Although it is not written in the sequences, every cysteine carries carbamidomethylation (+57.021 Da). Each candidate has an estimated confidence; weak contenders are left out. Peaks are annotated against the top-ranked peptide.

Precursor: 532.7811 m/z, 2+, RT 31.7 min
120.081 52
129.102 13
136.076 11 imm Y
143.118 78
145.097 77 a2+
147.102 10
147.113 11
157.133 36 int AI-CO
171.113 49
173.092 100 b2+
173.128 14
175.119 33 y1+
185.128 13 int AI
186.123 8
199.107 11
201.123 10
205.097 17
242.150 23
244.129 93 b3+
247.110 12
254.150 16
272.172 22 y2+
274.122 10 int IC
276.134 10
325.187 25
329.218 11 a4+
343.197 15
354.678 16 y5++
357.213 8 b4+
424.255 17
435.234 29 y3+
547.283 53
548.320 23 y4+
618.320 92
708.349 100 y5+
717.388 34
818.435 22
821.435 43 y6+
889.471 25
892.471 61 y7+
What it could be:
1) TAAICIYPR: very high
PTMs: only the fixed ones
Mass error: -0.8 ppm
Cleavages seen: 7 of 8
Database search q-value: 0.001
Cleavage: one end was not made by the enzyme
Order not shown by the fragments: T1-A2

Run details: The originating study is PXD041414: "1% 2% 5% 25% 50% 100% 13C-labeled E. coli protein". Species: Escherichia coli. Sample conditions: material: cells; medium: M9 minimal medium with glucose; extract: TCA-acetone protein extract, FASP tryptic digest; treatment: 13C-glucose labelling; dose: 5% 13C atom abundance. The proteins underwent trypsin digestion. MS2 spectra: HCD, acquired on Orbitrap Fusion.